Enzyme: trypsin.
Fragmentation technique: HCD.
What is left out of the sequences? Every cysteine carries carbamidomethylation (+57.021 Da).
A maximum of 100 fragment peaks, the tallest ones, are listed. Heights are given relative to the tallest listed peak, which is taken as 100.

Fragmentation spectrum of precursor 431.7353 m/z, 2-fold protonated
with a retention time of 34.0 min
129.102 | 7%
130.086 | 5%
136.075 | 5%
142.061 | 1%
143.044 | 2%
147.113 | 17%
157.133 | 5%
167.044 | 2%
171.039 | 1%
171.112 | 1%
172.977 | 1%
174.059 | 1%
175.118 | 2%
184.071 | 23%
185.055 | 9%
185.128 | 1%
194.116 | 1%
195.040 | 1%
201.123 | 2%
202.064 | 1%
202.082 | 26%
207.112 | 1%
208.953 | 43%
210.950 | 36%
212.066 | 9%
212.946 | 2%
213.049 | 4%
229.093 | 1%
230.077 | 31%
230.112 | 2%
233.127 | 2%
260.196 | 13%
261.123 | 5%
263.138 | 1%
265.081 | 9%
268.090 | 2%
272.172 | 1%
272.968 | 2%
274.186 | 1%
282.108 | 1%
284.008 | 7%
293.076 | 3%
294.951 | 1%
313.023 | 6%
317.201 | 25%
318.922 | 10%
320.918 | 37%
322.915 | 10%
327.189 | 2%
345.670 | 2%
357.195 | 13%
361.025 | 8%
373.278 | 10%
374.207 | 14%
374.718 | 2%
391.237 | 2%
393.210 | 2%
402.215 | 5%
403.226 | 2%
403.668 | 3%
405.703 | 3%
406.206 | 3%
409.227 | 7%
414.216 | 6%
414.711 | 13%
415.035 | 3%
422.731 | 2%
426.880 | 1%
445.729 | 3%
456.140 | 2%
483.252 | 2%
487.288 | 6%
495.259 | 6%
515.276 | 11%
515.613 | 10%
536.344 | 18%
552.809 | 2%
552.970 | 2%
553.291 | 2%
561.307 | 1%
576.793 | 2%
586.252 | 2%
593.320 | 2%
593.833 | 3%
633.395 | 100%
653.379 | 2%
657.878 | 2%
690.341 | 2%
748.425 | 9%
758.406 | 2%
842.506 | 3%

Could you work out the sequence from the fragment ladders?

From precursor m/z 431.7353 and charge 2+, the neutral mass comes to 861.456 Da.

Reading from the C-terminal end, the y series starts at water plus a proton (19.018):
y1 147.113: +128.095 = K
y2 260.196: +113.083 = L/I
y3 373.278: +113.082 = L/I
y4 536.344: +163.066 = Y
y5 633.395: +97.051 = P
y6 748.425: +115.030 = maybe D
MH+ exceeds the last y ion by 114.04, corresponding to N

Partial sequence: N{115.030}PYLLK. Mass does not tell L from I, so L stands for either.

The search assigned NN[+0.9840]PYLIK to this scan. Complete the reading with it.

Gap 115.030 -> N[+0.9840] (115.027)
The whole peptide comes to 861.460 Da, against 861.456 measured.

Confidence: probable
Assignments:
ion	m/z
y_1-H2O	129.102
y_1-NH3	130.086
imm. Y	136.075
y_1	147.113
a_2	202.082
b_2-H2O	212.066
b_2-NH3	213.049
b_2	230.077
internal PY-CO	233.127
y_2	260.196
internal PY	261.123
y_5 2+	317.201
y_3	373.278
internal PYL	374.207
y_6 2+	374.718
precursor-H2O 2+	422.731
internal PYLI	487.288
y_4	536.344
b_5-NH3	586.252
y_5	633.395
y_6	748.425